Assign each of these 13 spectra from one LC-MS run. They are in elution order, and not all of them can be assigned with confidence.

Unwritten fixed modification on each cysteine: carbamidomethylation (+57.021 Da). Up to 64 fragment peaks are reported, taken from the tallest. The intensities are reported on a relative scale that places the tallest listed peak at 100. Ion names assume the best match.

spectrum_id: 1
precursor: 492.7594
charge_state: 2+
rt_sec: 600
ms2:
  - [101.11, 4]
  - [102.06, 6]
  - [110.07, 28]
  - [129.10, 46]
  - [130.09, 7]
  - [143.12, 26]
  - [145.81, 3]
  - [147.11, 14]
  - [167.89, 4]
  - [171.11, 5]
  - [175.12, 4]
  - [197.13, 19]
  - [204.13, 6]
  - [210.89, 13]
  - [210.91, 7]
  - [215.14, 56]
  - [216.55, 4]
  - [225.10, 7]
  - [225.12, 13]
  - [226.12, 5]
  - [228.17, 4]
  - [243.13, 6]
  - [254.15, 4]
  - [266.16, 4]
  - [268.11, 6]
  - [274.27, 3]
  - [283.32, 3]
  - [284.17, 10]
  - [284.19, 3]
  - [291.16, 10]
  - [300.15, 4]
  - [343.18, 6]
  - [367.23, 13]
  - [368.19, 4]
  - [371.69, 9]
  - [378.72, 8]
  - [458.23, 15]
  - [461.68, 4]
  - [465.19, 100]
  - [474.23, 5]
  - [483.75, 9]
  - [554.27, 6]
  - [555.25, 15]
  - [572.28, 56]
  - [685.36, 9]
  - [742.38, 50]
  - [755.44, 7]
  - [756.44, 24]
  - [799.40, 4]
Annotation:
147.11,y1
284.17,y2
458.23,y4
572.28,y5
685.36,y6
343.18,y6²⁺
742.38,y7
371.69,y7²⁺
243.13,b2
300.15,b3
129.10,y1-H2O
130.09,y1-NH3
266.16,y2-H2O
554.27,y5-H2O
555.25,y5-NH3
225.12,b2-H2O
102.06,a1
215.14,a2
483.75,precursor-H2O²⁺
143.12,internal-LG-CO
171.11,internal-LG
225.10,internal-SH
101.11,Imm-K
110.07,Imm-H
Top hit: ELGINSSHK, probability 0.98
Intensity explained: 61%; Bond coverage: 6 of 8; Protein: phosphoethanolamine N-methyltransferase (LOC116291760, A0A6P8HIY7); Order not shown by the fragments: E1-L2

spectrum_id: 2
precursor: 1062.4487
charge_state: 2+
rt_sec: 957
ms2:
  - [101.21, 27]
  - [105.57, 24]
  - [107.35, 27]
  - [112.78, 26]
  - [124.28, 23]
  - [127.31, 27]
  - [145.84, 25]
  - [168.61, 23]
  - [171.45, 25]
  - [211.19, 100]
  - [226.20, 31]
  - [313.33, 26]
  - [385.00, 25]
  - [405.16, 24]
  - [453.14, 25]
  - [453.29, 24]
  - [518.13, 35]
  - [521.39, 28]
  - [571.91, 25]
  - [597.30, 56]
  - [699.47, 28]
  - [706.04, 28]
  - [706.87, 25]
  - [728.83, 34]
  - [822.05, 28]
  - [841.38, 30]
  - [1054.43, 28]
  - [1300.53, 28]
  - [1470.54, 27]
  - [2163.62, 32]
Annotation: no assignments
Top hit: no reliable match

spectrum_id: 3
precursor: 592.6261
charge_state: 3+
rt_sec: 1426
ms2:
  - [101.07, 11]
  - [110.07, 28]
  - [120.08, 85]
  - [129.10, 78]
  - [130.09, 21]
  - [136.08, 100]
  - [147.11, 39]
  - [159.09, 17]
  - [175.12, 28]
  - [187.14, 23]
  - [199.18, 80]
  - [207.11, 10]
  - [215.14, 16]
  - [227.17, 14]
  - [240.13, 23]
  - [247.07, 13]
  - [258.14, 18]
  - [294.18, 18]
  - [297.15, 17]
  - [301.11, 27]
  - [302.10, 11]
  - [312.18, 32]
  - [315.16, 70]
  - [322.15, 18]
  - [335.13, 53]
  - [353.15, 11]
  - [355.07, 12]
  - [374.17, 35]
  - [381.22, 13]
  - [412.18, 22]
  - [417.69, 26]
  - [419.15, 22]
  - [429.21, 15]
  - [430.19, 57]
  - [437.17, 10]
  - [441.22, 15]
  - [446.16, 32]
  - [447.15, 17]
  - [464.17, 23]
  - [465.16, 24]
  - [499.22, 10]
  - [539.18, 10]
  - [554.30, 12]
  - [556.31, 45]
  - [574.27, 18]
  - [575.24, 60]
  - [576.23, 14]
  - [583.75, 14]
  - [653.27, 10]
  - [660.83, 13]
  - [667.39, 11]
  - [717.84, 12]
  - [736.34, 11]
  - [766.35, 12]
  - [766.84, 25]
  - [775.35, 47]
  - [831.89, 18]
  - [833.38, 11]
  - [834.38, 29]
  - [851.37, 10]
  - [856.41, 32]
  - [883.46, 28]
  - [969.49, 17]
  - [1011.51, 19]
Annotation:
175.12,y1
312.18,y2
441.22,y3
554.30,y4
667.39,y5
883.46,y7
1011.51,y8
717.84,y12²⁺
775.35,y13²⁺
831.89,y14²⁺
227.17,b2
766.35,y13-H2O²⁺
766.84,y13-NH3²⁺
374.17,b7-H2O²⁺
199.18,a2
101.07,Imm-Q
110.07,Imm-H
Top hit: LIDDGNHQSELIEHR, probability 0.99
Intensity explained: 26%; Bond coverage: 10 of 14; Protein: Spectrin alpha chain, non-erythrocytic 1-like (LOC116308157, A0A6P8J9G7); Order not shown by the fragments: D4-H7, S9-E10

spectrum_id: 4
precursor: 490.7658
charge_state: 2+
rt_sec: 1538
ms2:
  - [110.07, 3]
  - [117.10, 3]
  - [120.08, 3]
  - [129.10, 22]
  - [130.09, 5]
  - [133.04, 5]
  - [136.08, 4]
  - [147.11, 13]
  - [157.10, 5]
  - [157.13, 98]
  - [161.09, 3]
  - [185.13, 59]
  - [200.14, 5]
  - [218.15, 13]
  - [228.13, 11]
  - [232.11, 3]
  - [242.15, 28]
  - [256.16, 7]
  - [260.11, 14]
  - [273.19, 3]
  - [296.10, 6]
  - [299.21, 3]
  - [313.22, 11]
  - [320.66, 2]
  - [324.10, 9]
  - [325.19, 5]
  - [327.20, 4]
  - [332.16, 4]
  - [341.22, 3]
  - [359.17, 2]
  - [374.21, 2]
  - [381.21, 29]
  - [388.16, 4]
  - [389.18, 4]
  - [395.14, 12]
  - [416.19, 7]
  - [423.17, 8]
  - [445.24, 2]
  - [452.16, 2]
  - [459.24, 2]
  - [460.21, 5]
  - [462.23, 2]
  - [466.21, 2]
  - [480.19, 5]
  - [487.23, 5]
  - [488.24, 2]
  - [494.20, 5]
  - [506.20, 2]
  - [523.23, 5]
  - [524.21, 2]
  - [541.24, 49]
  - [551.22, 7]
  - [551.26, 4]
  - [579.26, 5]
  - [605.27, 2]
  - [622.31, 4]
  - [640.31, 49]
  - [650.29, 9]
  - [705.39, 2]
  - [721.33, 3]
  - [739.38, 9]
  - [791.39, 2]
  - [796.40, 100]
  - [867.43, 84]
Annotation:
147.11,y1
218.15,y2
381.21,y3
541.24,y4
640.31,y5
320.66,y5²⁺
739.38,y6
796.40,y7
867.43,y8
185.13,b2
242.15,b3
341.22,b4
129.10,y1-H2O
130.09,y1-NH3
200.14,y2-H2O
523.23,y4-H2O
524.21,y4-NH3
157.13,a2
313.22,a4
157.10,internal-GV
228.13,internal-AGV
232.11,internal-VC-CO
256.16,internal-GVV
260.11,internal-VC
296.10,internal-CY-CO
324.10,internal-CY
327.20,internal-AGVV
359.17,internal-VVC
395.14,internal-CYA
416.19,internal-GVVC
423.17,internal-VCY
494.20,internal-VCYA
133.04,Imm-C(cam)
136.08,Imm-Y
Top hit: IAGVVCYAK, probability 0.99
Intensity explained: 87%; Bond coverage: 8 of 8; Protein: Deleted in malignant brain tumors 1 protein-like isoform X1 (LOC116301326, A0A6P8IHM4); Order not shown by the fragments: none

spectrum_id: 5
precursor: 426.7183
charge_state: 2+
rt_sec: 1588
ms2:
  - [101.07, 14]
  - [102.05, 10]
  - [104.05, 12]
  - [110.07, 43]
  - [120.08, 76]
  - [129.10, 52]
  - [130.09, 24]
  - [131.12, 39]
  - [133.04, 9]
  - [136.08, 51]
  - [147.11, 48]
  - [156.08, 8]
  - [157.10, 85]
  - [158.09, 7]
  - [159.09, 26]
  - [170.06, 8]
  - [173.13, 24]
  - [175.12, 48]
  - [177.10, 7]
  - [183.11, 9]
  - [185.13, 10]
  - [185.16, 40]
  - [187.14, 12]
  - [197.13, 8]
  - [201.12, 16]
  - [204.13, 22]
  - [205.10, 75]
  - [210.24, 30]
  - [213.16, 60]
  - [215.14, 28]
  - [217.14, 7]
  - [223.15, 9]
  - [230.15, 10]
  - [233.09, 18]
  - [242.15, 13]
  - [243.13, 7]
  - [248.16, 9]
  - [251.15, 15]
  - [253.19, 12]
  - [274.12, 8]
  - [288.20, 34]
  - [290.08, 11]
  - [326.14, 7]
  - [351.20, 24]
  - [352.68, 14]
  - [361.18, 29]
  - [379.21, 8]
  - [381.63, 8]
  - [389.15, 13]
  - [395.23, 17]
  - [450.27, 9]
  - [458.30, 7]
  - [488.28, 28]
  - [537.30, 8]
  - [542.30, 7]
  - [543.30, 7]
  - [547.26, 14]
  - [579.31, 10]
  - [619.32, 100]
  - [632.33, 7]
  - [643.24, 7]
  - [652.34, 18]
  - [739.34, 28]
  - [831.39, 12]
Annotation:
147.11,y1
204.13,y2
351.20,y3
450.27,y4
579.31,y5
739.34,y6
274.12,b2
129.10,y1-H2O
130.09,y1-NH3
102.05,Imm-E
120.08,Imm-F
133.04,Imm-C(cam)
Top hit: LCEVFGK, probability 0.95
Intensity explained: 22%; Bond coverage: 6 of 6; Protein: Caspase-8 (LOC116297720, A0A6P8I241); Order not shown by the fragments: none

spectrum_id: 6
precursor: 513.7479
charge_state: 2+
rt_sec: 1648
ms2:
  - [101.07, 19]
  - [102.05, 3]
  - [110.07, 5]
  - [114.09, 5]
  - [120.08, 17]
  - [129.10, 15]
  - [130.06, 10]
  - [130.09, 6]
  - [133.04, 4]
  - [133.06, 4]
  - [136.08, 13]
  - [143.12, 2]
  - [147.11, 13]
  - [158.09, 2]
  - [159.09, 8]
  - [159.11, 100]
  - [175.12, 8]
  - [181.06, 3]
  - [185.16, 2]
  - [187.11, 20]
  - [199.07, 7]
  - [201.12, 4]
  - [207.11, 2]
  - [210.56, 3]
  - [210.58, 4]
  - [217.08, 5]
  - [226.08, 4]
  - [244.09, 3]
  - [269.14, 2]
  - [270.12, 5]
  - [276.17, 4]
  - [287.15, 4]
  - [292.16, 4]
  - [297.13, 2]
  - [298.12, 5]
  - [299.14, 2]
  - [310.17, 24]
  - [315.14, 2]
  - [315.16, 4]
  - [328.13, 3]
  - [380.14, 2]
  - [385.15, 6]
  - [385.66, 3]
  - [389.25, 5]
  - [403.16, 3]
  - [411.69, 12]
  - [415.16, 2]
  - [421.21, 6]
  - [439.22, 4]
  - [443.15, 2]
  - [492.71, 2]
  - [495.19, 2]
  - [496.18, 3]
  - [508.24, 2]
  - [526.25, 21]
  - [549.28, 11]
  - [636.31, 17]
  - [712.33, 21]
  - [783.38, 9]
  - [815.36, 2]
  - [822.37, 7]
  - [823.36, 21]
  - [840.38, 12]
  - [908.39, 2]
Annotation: no assignments
Top hit: no peptide assigned

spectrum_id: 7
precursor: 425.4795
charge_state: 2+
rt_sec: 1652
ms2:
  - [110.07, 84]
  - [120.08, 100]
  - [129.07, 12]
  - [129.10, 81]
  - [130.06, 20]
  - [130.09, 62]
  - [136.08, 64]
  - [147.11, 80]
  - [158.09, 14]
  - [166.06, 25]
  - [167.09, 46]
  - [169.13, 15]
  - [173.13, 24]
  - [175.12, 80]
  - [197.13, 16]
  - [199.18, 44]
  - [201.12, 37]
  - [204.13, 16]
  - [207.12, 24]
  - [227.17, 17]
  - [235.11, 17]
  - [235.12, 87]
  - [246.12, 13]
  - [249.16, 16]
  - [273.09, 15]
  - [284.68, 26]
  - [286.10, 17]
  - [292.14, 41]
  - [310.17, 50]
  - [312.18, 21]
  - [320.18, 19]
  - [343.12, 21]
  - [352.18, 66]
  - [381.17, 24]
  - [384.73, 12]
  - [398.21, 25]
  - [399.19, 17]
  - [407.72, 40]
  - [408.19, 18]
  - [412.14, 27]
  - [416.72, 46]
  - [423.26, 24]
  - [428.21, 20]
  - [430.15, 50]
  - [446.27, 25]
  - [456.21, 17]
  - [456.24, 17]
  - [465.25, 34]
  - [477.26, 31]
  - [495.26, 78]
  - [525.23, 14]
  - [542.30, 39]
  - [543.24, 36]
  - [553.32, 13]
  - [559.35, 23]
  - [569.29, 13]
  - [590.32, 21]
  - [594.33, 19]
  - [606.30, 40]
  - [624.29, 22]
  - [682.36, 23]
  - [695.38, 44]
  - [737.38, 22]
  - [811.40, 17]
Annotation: no assignments
Top hit: unidentified

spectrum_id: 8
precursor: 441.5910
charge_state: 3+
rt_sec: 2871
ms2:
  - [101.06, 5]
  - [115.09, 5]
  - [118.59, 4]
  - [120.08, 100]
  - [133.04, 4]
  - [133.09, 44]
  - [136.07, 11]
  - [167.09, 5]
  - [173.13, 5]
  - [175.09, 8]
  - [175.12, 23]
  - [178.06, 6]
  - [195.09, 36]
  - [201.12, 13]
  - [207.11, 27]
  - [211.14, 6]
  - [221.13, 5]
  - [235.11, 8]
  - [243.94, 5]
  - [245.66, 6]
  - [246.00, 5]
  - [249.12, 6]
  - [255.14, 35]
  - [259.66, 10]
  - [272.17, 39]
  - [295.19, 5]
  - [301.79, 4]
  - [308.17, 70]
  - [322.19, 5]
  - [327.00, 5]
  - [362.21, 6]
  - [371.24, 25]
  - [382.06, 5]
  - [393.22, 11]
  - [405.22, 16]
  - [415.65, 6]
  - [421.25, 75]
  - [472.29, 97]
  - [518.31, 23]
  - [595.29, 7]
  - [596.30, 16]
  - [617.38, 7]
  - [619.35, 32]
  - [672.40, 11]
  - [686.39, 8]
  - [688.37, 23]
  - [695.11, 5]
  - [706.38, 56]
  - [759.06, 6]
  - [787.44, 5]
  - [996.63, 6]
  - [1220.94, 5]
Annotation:
175.12,y1
272.17,y2
371.24,y3
472.29,y4
619.35,y5
706.38,y6
195.09,b2
308.17,b3
421.25,b4
518.31,b5
259.66,b5²⁺
617.38,b6
255.14,y2-NH3
688.37,y6-H2O
787.44,y7-H2O
686.39,b7-H2O
167.09,a2
173.13,internal-TV-CO
201.12,internal-TV
207.11,internal-SF-CO
211.14,internal-LP
221.13,internal-FT-CO
235.11,internal-SF
249.12,internal-FT
120.08,Imm-F
Top hit: GHILPVSFTVPR, probability 0.99
Intensity explained: 77%; Bond coverage: 10 of 11; Protein: Coronin (LOC116293970, A0A6P8HXL0); Order not shown by the fragments: G1-H2

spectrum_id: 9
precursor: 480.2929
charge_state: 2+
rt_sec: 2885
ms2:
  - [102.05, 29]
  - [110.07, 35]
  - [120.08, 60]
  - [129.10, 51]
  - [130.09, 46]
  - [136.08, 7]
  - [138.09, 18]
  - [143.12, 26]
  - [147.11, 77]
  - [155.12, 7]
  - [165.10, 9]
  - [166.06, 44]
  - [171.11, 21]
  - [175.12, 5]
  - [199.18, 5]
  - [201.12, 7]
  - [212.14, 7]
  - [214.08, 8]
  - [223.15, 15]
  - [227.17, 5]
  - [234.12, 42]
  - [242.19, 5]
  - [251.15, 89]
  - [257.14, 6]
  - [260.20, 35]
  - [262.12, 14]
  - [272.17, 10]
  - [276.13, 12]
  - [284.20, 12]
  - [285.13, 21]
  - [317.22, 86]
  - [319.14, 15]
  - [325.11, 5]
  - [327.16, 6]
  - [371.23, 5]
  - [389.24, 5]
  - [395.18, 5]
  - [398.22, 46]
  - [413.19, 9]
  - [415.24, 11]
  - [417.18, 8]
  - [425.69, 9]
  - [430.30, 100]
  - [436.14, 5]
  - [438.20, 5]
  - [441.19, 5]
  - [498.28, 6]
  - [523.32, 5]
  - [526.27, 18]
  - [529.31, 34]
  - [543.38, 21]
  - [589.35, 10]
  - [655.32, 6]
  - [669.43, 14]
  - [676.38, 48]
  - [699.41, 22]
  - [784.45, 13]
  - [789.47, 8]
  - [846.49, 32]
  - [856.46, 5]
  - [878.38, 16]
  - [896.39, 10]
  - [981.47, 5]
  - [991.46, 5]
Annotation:
147.11,y1
260.20,y2
389.24,y3
589.35,y5
676.38,y6
789.47,y7
846.49,y8
171.11,b2
284.20,b3
371.23,b4
129.10,y1-H2O
130.09,y1-NH3
242.19,y2-H2O
143.12,a2
102.05,Imm-E
Top hit: LGISSLELK, probability 0.99
Intensity explained: 31%; Bond coverage: 7 of 8; Protein: Phosphoglycerate kinase (LOC116299999, A0A6P8IBD6); Order not shown by the fragments: S5-L6

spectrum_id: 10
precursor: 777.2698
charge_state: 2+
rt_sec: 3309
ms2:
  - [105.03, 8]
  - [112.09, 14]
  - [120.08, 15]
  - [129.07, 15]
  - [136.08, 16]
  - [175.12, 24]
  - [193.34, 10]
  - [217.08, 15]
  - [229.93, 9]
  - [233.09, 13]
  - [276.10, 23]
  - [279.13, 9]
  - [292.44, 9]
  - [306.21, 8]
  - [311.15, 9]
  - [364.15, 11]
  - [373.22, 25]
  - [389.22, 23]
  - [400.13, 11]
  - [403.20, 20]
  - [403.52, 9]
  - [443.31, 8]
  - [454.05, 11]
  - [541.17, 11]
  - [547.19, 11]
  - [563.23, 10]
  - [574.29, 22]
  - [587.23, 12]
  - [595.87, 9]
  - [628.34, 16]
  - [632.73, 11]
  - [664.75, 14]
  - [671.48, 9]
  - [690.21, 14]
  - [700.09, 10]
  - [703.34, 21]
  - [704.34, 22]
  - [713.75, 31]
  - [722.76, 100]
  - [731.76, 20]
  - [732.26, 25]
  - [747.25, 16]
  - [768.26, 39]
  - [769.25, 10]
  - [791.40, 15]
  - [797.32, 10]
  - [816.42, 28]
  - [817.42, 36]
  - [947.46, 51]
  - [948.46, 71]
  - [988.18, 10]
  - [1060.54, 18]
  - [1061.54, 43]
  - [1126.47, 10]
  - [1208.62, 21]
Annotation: no assignments
Top hit: not identified

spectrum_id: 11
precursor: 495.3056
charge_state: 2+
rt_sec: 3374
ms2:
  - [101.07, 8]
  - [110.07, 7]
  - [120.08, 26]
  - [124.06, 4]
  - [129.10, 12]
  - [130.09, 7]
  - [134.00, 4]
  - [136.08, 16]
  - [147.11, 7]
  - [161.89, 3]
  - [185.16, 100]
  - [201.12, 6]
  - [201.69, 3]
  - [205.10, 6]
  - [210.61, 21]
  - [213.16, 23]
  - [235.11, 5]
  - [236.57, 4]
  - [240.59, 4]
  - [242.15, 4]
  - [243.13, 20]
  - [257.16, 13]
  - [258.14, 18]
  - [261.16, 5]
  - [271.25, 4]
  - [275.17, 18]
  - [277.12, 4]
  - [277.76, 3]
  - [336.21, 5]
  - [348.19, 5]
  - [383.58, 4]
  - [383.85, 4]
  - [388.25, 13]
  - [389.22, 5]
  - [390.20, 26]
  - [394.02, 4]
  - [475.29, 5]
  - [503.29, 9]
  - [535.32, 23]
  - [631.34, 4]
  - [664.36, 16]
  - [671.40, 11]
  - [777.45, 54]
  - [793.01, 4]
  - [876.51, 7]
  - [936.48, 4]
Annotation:
147.11,y1
275.17,y2
388.25,y3
535.32,y4
664.36,y5
777.45,y6
876.51,y7
213.16,b2
129.10,y1-H2O
130.09,y1-NH3
257.16,y2-H2O
258.14,y2-NH3
185.16,a2
242.15,internal-LQ
243.13,internal-LE
261.16,internal-FL
277.12,internal-EF
389.22,internal-FLQ
390.20,internal-LEF
503.29,internal-LEFL
101.07,Imm-Q
120.08,Imm-F
Top hit: LVLEFLQK, probability 0.99
Intensity explained: 75%; Bond coverage: 7 of 7; Protein: Collagen alpha-1(XII) chain-like (LOC116300524, A0A6P8ICG7); Order not shown by the fragments: none

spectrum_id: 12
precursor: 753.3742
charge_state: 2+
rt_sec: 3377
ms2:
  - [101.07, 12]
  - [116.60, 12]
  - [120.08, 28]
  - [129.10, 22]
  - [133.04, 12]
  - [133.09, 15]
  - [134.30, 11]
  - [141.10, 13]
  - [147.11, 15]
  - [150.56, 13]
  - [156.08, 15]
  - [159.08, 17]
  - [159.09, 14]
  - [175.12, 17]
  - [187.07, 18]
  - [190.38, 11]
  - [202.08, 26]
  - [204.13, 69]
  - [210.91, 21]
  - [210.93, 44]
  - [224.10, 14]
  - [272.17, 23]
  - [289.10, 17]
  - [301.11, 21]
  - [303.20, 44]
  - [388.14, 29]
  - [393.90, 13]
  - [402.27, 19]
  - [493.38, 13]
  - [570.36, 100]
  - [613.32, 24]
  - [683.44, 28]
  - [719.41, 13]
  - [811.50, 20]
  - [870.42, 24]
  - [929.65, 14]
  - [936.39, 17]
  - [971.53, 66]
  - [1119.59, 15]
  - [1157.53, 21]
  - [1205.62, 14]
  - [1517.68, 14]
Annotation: no assignments
Top hit: not identified

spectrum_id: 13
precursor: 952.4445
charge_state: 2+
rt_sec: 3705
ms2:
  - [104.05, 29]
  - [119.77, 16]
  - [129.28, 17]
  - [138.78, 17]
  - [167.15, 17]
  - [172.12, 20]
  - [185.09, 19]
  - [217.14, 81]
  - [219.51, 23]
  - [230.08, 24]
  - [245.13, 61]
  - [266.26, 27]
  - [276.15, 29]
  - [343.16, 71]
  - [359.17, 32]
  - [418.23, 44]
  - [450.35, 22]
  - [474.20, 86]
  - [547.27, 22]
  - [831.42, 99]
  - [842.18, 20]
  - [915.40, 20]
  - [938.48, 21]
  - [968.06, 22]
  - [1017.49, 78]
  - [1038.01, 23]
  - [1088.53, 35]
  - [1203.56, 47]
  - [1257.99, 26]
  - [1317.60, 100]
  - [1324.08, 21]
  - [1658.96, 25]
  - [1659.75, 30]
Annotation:
276.15,y2
418.23,y4
547.27,y5
831.42,y8
1017.49,y9
1088.53,y10
1203.56,y11
1317.60,y12
1659.75,y15
245.13,b2
359.17,b3
474.20,b4
217.14,a2
230.08,internal-ND
343.16,internal-IND
104.05,Imm-M
Top hit: MINDINDAWGNLEAAEK, probability 0.99
Intensity explained: 71%; Bond coverage: 11 of 16; Protein: Alpha-actinin-1-like (LOC116297027, A0A6P8HXB0); Order not shown by the fragments: M1-I2, G10-L12, E16-K17

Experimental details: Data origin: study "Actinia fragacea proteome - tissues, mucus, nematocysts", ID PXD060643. The biological source of the sample is Actinia fragacea. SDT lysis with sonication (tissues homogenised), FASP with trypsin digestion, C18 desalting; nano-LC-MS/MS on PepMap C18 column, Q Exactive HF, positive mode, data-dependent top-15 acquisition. Peptides were produced with trypsin as the protease. Note that the instrument was Q Exactive HF.